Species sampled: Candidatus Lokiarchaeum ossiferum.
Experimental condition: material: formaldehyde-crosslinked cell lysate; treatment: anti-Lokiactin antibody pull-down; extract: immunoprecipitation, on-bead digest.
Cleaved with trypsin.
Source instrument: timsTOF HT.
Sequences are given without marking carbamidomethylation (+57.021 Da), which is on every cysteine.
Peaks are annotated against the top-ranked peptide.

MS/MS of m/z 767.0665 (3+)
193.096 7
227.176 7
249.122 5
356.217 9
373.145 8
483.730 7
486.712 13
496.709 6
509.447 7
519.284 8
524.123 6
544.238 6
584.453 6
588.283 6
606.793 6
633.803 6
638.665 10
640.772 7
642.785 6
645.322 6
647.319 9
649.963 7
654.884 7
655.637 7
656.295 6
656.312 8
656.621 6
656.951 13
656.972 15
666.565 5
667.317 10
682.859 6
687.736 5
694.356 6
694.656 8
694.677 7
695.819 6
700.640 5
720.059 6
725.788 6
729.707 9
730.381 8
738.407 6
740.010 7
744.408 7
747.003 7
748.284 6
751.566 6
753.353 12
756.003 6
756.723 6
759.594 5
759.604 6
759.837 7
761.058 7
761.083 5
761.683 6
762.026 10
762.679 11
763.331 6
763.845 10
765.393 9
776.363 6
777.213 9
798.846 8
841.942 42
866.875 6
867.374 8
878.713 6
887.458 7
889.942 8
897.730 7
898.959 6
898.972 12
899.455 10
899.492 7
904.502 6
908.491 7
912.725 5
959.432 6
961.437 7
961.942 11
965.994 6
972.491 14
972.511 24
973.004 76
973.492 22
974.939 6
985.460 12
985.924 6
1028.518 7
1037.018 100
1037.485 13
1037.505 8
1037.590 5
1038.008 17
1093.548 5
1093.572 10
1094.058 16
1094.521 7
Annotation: 227.176 is b2, 356.217 is b3, 483.730 is b8^2+, 738.407 is y6, 761.058 is precursor-H2O^3+, 841.942 is y15^2+, 889.942 is y16-H2O^2+, 898.959 is y16^2+, 899.455 is y16^2+ 13C, 908.491 is y8, 972.491 is y17^2+, 1028.518 is y18-NH3^2+, 1037.018 is y18^2+, 1093.572 is y19^2+
Match: ILEFNPDHPTVQGLVELYSK (strong, 90%)
Elemental formula: C106H163N25O32; Calculated monoisotopic mass: 2298.1896 Da; Intensity explained: 24%; Bonds covered: 8 of 19; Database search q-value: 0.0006; Protein: Chaperone protein HtpG (NEF87_004719, A0ABY6I159); Location: 638-657; Precursor neutral mass: 2298.178 Da